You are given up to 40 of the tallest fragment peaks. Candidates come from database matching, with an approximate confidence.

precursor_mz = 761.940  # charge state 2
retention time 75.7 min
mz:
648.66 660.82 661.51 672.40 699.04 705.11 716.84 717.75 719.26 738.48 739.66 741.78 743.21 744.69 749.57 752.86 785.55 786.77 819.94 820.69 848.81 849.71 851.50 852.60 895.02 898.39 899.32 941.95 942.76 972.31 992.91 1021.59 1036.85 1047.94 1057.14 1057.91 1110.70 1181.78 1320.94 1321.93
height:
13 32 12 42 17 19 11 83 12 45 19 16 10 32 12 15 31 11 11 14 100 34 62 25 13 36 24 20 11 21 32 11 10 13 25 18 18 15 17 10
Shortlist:
* VEIAPEVIEVIAGIA [0.75]
Precursor neutral mass: 1521.865 Da
Identified fragments: 672.40 y7 | 785.55 y8 | 1110.70 y11 | 1181.78 y12 | 738.48 b7 | 851.50 b8 | 1320.94 b13 | 752.86 precursor-H2O++ | 739.66 b7 isotope | 852.60 b8 isotope | 1321.93 b13 isotope

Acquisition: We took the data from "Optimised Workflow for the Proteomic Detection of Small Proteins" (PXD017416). Source organism: Bacillus subtilis subsp. subtilis str. 168. Cells sonicated; optional small-protein enrichment on 8.5 nm pore styrene-divinylbenzene resin; TCEP/iodoacetamide; digestion with trypsin, Lys-C or Arg-C (RapiGest in main experiment); C18 tips; nanoLC C18 20 cm; top20 CID on Orbitrap Elite or top10 HCD on Q Exactive. Experimental condition: strain: 168 trp+; material: cells (intracellular proteins); extract: Lys-C digest; method: LTQ Orbitrap Elite, CID. Protein digestion was performed with trypsin. The technique used to fragment the peptides was CID. Fragment masses are of low resolution, good to about 0.5 m/z.